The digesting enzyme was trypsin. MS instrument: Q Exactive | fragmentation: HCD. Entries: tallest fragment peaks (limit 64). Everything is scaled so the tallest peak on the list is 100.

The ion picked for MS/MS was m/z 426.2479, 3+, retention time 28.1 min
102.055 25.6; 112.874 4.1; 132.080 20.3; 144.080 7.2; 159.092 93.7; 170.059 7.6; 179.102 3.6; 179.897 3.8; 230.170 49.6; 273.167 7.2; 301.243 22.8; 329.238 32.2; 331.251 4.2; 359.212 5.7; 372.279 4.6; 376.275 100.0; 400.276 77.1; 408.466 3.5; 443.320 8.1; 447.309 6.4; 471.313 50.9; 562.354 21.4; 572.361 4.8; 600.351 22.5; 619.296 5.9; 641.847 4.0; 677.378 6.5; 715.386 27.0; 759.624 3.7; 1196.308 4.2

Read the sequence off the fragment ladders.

Neutral precursor mass: 1275.722 Da, from m/z 426.2479 at charge 3+.

Start at 19.018 (water plus a proton) and follow the y series from the C-terminus:
y1 376.275: +357.257 = K(+229.16)
y2 562.354: +186.079 = W
y3 677.378: +115.024 = D
From the last y ion up to MH+: 599.35 = a gap, left open

b series, read from the N-terminus, starting from a proton (1.007):
b1 329.238: +328.231 = V with the terminal +229.16
b2 400.276: +71.038 = A
b3 471.313: +71.037 = A
b4 600.351: +129.038 = E
b5 715.386: +115.035 = D
End of the b ladder to MH+ - H2O: 543.33 = a gap that fits K(+229.16) + W (order open)

The assignment is [+229.1629]-VAAEDWK[+229.1629], and calculation gives its mass as 1275.723 Da.

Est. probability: 99%
Fragment assignments: 376.275 (y1), 562.354 (y2), 677.378 (y3), 329.238 (b1), 400.276 (b2), 471.313 (b3), 600.351 (b4), 715.386 (b5), 273.167 (y2-17^2), 301.243 (a1), 372.279 (a2), 443.320 (a3), 572.361 (a4), 102.055 (immonium E), 159.092 (immonium W), 230.170 (whole tag)